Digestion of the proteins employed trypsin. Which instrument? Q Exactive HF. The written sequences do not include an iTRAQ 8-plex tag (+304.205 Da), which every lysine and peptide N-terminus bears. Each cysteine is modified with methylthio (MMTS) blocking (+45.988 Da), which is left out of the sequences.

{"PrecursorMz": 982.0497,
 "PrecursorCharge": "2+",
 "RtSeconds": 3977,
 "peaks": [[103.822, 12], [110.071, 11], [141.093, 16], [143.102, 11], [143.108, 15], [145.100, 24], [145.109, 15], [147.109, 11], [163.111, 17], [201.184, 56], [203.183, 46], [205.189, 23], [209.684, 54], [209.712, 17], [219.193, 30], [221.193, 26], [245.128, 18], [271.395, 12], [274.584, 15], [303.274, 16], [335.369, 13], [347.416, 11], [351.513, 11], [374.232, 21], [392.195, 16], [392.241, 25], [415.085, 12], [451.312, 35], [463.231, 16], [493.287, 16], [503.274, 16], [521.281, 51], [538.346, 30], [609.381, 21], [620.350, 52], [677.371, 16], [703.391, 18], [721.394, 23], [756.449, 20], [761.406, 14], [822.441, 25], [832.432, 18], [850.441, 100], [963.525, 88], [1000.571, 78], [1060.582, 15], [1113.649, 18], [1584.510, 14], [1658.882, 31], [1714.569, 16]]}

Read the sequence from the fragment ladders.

For precursor m/z 982.0497 and charge 2+: neutral mass 1962.085 Da.

y ladder (C-terminus first), start = water + proton (19.018):
y1 451.312: +432.294 = K(+304.21)
y2 538.346: +87.034 = S
y3 609.381: +71.035 = A
y4 756.449: +147.068 = F
y6 1000.571: +244.122 = maybe F + P, or L/I + M; order not shown
y7 1113.649: +113.078 = L/I
Subtract the last y ion from the whole peptide (MH+): 849.44 = residues not identified by this step

b series, reading in from the N-terminus, initial value a proton (1.007):
b1 392.241: +391.234 = S with the terminal +304.21
b2 521.281: +129.040 = E
b3 620.350: +99.069 = V
b4 721.394: +101.044 = T
b5 850.441: +129.047 = E
b6 963.525: +113.084 = L/I
b7 1060.582: +97.057 = P

Given the precursor mass, the b ion at 1060.582 and the y ion at 756.449 break bonds that are 147.07 apart: F

The peptide assignment is SEVTELPFFASK, for which the calculated mass is 1962.092 Da. Note that the steps do not separate L from I.

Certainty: 0.99
What each peak is:
ion	m/z
int PF	245.128
int PFF	392.195
b_1	392.241
y_1	451.312
int PFFA	463.231
a_2	493.287
b_2-H2O	503.274
b_2	521.281
y_2	538.346
y_3	609.381
b_3	620.350
b_4-H2O	703.391
b_4	721.394
y_4	756.449
a_5	822.441
b_5-H2O	832.432
b_5	850.441
b_6	963.525
y_6	1000.571
b_7	1060.582
y_7	1113.649